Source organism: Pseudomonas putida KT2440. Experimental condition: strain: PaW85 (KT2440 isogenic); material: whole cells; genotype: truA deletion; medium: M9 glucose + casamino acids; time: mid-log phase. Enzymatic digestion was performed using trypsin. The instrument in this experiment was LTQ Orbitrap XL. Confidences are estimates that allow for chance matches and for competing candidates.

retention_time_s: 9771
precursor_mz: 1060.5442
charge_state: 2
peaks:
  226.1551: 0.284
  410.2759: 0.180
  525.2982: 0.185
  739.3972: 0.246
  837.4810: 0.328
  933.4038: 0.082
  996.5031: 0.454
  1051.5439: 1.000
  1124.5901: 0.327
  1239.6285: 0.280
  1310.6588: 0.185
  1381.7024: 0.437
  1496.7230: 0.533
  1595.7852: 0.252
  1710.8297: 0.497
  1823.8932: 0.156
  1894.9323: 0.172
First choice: KPAIDVDAADTADLSYSLVR
Confidence in the match: 99%
PTMs: none
Elemental formula: C92H150N24O33
Monoisotopic mass: 2119.0797 Da
Mass error: -2.8 ppm
Protein's organism: Pseudomonas putida
Stretches of unproven order: K1-P2, T11-D13, L14-R20
Peak assignments:
- 226.16: b2
- 410.28: b4
- 525.30: b5
- 739.40: b7
- 837.48: y7
- 996.50: b10
- 1051.54: parent-H2O++
- 1124.59: y10
- 1239.63: y11
- 1310.66: y12
- 1381.70: y13
- 1496.72: y14
- 1595.79: y15
- 1710.83: y16
- 1823.89: y17
- 1894.93: y18